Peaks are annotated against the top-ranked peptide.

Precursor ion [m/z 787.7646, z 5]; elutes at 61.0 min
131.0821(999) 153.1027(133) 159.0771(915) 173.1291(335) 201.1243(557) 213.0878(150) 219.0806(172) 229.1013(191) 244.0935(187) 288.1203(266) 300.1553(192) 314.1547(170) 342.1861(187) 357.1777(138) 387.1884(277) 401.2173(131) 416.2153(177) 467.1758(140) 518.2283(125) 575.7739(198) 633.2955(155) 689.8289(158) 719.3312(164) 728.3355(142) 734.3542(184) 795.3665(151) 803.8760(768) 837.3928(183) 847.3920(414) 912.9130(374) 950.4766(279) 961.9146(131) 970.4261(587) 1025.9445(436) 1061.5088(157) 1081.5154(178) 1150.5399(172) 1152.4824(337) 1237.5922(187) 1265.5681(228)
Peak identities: 131.0821 -> a2 | 159.0771 -> b2 | 288.1203 -> b3 | 300.1553 -> int. LAD | 387.1884 -> y7-H2O++ | 633.2955 -> y11++ | 689.8289 -> y12++ | 719.3312 -> b13-H2O++ | 728.3355 -> b13++ | 734.3542 -> y6 | 795.3665 -> y14-NH3++ | 803.8760 -> y14++ | 847.3920 -> y15++ | 912.9130 -> y16++ | 961.9146 -> y17-NH3++ | 970.4261 -> y17++ | 1025.9445 -> y18-NH3++ | 1152.4824 -> y10 | 1237.5922 -> b11 | 1265.5681 -> y11
Best hit: SAEPDLTHSWLMSLADLQDMSPMLLSC(+57.02)NGPDKLFD
Est. probability: 90%
Molecular formula: C170H264N42O57S4
Calculated monoisotopic mass: 3933.7933 Da
Backbone bonds with an ion: 12 of 34
Protein match: Protein-arginine deiminase type-1 (PADI1, Q9ULC6)
Protein's organism: Homo sapiens
Neutral mass: 3933.787 Da
Residues the ladder does not order: S1-A2, P4-L11, M12-S13, L14-Q18, P22-M23, S26-G29, P30-D35

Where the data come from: Sampled organism(s): Homo sapiens. MS2 fragmentation method: HCD.